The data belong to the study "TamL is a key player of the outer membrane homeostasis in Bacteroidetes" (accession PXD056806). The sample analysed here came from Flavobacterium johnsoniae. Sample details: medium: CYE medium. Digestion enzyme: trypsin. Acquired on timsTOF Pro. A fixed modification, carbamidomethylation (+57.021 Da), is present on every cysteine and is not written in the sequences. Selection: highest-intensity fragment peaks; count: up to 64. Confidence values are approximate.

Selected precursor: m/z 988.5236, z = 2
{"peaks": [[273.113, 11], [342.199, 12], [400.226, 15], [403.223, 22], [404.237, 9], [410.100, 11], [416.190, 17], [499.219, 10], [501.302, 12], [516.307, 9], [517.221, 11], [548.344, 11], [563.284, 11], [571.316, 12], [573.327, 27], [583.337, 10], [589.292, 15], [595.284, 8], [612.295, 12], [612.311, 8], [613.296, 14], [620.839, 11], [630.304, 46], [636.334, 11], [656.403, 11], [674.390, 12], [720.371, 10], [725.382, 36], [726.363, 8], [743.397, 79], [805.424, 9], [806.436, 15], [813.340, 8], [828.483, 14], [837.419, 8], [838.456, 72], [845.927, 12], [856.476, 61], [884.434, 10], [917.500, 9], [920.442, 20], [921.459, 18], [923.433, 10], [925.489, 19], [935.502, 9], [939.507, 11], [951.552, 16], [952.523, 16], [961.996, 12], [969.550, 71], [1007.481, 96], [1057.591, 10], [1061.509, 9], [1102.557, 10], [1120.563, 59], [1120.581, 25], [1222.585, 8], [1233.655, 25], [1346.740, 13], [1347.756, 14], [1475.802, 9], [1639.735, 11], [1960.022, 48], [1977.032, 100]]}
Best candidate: TAINTELILSDMTGILDR - 99%
Modifications: none; Molecular formula: C84H146N22O30S; Theoretical neutral mass: 1975.0296 Da; Explained intensity: 59%; Bonds covered: 13 of 17; Neutral mass: 1975.033 Da
Fragment annotation:
342.199 → internal ILD
400.226 → b_4
403.223 → y_3
516.307 → y_4
573.327 → y_5
612.295 → b_6-H2O
630.304 → b_6
674.390 → y_6
725.382 → b_7-H2O
726.363 → b_7-NH3
743.397 → b_7
805.424 → y_7
828.483 → a_8
837.419 → y_15-NH3^2
838.456 → b_8-H2O
845.927 → y_15^2
856.476 → b_8
920.442 → y_8
951.552 → b_9-H2O
952.523 → b_9-NH3
969.550 → b_9
1007.481 → y_9
1102.557 → y_10-H2O
1120.563 → y_10
1233.655 → y_11
1346.740 → y_12
1475.802 → y_13